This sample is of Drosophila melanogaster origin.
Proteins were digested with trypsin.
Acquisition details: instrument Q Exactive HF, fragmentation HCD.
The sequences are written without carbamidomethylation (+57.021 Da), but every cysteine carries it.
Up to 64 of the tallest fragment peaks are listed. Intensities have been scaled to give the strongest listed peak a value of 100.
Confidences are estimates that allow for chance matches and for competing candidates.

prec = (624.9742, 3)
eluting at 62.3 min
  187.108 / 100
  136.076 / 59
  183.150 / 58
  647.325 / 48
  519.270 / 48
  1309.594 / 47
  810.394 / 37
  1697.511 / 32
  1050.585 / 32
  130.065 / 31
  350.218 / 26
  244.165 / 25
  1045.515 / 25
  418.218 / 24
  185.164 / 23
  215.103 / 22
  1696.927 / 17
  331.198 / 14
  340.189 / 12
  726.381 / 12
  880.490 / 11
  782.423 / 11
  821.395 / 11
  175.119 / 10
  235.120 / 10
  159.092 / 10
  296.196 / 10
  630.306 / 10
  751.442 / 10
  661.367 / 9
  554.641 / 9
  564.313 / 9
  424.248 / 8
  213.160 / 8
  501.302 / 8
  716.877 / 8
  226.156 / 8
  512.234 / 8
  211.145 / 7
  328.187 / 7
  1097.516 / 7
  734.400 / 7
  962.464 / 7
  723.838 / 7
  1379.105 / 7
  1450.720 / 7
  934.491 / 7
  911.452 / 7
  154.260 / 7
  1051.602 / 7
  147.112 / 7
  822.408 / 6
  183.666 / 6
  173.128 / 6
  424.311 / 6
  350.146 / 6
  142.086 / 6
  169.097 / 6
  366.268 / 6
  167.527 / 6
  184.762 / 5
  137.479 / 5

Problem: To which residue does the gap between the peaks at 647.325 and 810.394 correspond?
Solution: The match is tyrosine (Y): gap 163.069, residue mass 163.063.

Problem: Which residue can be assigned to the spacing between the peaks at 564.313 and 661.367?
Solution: With a residue mass of 97.053, proline (P) matches the gap of 97.054.

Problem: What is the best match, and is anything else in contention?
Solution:
#1 DVLVHPDWTYQTGWR (confidence 99%)

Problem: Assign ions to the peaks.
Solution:
136.08  Y immonium
159.09  W immonium
175.12  y1+
187.11  a2+
215.10  b2+
235.12  int. HP
328.19  b3+
350.15  int. HPD
350.22  int. LVH
418.22  y3+
519.27  y4+
564.31  b5+
630.31  y5-NH3+
647.33  y5+
661.37  b6+
723.84  y11++
810.39  y6+
821.40  y13-NH3++
962.46  b8+
1045.52  b9-H2O+
1097.52  y8+
1309.59  y10+
Further peaks fit a co-eluting peptide: IVPIEGDVGLEHLGISPK [z=3] - y1+ 147.11, b2+ 213.16, y2+ 244.17, y3+ 331.20, y5+ 501.30, y7+ 751.44, y8+ 880.49